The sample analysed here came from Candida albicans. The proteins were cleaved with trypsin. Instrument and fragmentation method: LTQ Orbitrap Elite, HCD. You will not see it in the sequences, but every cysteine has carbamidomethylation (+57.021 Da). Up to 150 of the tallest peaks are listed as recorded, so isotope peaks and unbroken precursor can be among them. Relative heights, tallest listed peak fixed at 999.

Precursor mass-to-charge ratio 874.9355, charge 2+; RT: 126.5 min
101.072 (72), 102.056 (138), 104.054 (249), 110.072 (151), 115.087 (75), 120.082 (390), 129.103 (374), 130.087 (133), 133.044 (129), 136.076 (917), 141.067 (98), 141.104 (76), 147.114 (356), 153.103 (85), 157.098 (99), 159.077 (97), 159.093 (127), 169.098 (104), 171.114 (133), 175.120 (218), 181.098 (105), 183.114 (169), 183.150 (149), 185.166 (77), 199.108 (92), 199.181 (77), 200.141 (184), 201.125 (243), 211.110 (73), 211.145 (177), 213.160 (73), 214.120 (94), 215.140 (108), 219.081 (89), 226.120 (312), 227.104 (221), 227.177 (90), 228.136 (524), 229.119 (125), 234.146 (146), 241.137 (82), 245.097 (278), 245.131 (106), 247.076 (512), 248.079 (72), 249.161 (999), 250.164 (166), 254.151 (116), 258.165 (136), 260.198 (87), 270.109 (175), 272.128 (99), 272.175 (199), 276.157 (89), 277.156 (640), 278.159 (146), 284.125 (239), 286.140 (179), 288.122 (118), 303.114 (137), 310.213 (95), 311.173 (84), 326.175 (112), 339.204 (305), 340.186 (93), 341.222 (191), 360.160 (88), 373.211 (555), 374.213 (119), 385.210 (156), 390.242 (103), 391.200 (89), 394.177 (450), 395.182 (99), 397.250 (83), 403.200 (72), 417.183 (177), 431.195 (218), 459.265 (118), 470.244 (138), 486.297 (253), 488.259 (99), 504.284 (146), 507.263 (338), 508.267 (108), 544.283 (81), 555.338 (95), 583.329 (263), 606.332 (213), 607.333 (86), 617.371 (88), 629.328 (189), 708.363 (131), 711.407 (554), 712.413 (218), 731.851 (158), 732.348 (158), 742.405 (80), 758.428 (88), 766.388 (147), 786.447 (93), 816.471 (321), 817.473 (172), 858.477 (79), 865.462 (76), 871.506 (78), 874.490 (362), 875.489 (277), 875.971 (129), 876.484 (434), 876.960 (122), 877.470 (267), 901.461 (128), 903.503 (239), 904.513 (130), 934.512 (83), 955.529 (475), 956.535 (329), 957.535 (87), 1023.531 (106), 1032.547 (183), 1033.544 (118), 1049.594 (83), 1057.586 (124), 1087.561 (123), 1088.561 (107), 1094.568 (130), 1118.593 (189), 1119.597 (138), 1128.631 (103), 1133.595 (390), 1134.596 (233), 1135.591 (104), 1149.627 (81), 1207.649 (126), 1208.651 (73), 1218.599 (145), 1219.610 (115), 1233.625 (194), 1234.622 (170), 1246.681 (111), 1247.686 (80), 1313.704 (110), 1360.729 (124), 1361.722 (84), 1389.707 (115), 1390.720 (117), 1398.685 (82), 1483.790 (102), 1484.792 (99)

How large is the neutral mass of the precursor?
1747.856 Da = 2 × (m/z − 1.00728).

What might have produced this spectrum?
MDIGVDYPFPQLPEK (99%)

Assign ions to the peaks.
101.072 immonium Q, 102.056 immonium E, 104.054 immonium M, 120.082 immonium F, 129.103 y1-H2O, 130.087 y1-NH3, 136.076 immonium Y, 147.114 y1, 219.081 a2, 247.076 b2, 248.079 b2 isotope, 272.128 internal-GVD, 276.157 y2, 286.140 internal-DIG, 339.204 internal-PQL, 340.186 internal-LPE, 360.160 b3, 373.211 y3, 374.213 y3 isotope, 385.210 internal-DIGV, 417.183 b4, 470.244 internal-PFPQ, 486.297 y4, 583.329 internal-PFPQL, 711.407 y6, 712.413 y6 isotope, 858.477 y7, 955.529 y8, 956.535 y8 isotope, 957.535 y8 2nd isotope, 1118.593 y9, 1119.597 y9 isotope, 1233.625 y10, 1234.622 y10 isotope, 1389.707 y12, 1390.720 y12 isotope
Probably mixed in: YILNLTESPIVICSK/2 at m/z 875.48, with 234.146 y2, 277.156 b2, 390.242 b3, 394.177 y3, 504.284 b4, 507.263 y4, 606.332 y5, 617.371 b5, 816.471 y7, 903.503 y8, 1032.547 y9, 1133.595 y10, 1246.681 y11, 1360.729 y12